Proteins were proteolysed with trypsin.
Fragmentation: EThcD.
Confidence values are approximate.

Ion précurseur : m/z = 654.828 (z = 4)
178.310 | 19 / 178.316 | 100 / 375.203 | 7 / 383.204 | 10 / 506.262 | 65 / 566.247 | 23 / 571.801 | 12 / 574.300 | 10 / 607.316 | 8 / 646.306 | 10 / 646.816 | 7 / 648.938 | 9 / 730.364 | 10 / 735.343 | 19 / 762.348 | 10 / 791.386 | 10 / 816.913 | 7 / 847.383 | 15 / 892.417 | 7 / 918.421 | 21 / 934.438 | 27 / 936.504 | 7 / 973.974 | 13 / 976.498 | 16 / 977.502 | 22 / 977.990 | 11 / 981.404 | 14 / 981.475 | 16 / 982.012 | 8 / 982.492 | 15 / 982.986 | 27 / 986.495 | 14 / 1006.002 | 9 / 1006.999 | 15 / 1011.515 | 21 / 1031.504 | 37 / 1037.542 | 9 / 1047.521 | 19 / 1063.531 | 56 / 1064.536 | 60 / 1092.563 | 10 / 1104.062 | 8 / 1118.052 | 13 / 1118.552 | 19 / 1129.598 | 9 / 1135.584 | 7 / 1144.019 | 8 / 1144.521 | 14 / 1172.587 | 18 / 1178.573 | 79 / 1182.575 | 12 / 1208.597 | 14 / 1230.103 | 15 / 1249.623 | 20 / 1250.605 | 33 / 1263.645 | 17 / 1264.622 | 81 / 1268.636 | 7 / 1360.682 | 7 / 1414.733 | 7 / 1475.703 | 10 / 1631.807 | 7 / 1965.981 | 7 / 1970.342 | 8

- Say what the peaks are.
  730.364 is y12++, 986.495 is z9, 571.801 is z10++ +R, 1118.052 is z19++, 1182.575 is z20++ +E, 383.204 is c3 +HVE, 1037.542 is c9, 1360.682 is c11 +HW, 1475.703 is c12 +D, 1631.807 is c13 +R, 1006.002 is c17++, 1104.062 is c19++ +VP, 1172.587 is c20++ +H, 1230.103 is c21++ +D, 1118.552 is z19++ isotope

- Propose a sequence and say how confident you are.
  HVEEAQQVVHWDRQPPGVPHDR, firm

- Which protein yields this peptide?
  Matrix remodeling-associated protein 8 (MXRA8, Q9BRK3), residues 197 to 218.

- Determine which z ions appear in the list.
  z9, z10, z19 and z20.

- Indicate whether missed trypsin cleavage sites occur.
  n = 1; after R13.